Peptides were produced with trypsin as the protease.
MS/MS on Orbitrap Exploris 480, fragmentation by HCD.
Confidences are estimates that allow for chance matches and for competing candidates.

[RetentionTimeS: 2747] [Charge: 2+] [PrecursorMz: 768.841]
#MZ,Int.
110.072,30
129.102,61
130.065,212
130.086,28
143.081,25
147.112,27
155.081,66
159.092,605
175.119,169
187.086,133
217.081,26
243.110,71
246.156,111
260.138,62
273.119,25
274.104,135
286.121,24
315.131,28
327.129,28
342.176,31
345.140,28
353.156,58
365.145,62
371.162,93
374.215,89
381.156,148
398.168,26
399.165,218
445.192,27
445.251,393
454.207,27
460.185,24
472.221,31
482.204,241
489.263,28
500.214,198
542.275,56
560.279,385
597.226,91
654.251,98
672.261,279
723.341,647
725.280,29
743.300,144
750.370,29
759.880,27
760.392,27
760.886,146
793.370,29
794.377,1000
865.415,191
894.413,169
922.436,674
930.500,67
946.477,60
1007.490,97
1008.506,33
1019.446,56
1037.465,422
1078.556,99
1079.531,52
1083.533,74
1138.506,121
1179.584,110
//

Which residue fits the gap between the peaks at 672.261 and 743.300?
The gap equals 71.039 and corresponds to alanine (A), which has a residue mass of 71.037.

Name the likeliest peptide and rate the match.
{"(pyro)-QTWTDGAAYDAQAR": 0.99}

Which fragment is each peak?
{"143.081": "int. AA", "159.092": "imm W", "175.119": "y1", "217.081": "int. TD", "246.156": "y2", "274.104": "int. TDG", "315.131": "int. DAQ", "345.140": "int. TDGA", "374.215": "y3", "381.156": "b3-H2O", "399.165": "b3", "445.251": "y4", "460.185": "int. WTDG", "472.221": "a4", "482.204": "b4-H2O", "500.214": "b4", "560.279": "y5", "597.226": "b5-H2O", "654.251": "b6-H2O", "672.261": "b6", "723.341": "y6", "743.300": "b7", "794.377": "y7", "865.415": "y8", "922.436": "y9", "1019.446": "y10-H2O", "1037.465": "y10", "1138.506": "y11"}

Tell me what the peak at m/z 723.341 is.
m/z 723.341 is assigned as y6, that is, the last 6 residues (YDAQAR), charge 1+.

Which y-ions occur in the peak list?
y1, y2, y3, y4, y5, y6, y7, y8, y9, y10 and y11.

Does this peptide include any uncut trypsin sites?
No.